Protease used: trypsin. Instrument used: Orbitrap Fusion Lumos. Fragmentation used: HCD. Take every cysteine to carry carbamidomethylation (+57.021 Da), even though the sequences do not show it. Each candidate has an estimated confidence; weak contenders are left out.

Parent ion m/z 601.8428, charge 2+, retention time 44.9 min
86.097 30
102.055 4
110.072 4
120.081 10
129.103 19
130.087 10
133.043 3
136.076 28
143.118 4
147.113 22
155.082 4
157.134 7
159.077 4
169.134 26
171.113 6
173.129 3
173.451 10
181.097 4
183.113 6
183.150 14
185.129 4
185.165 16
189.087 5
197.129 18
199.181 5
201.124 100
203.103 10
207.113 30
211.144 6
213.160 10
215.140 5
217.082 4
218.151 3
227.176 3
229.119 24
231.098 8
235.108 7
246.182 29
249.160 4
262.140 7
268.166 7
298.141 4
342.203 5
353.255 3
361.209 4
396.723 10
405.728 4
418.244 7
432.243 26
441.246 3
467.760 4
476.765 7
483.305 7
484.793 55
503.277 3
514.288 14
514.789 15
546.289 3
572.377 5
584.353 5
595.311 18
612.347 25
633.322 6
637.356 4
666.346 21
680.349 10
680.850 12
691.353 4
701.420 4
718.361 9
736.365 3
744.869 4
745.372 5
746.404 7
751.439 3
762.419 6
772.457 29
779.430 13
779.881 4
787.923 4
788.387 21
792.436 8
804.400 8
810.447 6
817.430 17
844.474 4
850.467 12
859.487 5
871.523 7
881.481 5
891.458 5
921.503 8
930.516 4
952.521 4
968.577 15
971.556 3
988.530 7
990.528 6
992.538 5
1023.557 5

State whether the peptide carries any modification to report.
None to report.

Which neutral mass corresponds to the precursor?
1201.671 Da, i.e. (m/z − 1.00728) × 2.

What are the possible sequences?
AYPVAEAVALAK
ID confidence: 99%
Close rivals: none in contention

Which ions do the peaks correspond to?
86.097  Imm-L/I
102.055  Imm-E
129.103  y1-H2O
130.087  y1-NH3
136.076  Imm-Y
147.113  y1
201.124  y2-NH3
207.113  a2
218.151  y2
235.108  b2
268.166  PVA internal
484.793  y10(2+)
572.377  y6
701.420  y7
772.457  y8
871.523  y9
968.577  y10
Likely interfering peptide: RIVNEPTAAALAYGLDK (3+, m/z 601.33): y2 262.140, y4 432.243, b4 483.305, y5 595.311, b5 612.347, y6 666.346, y7 779.430, b7 810.447, y8 850.467, b8 881.481, y9 921.503, b9 952.521, y10 992.538, b10 1023.557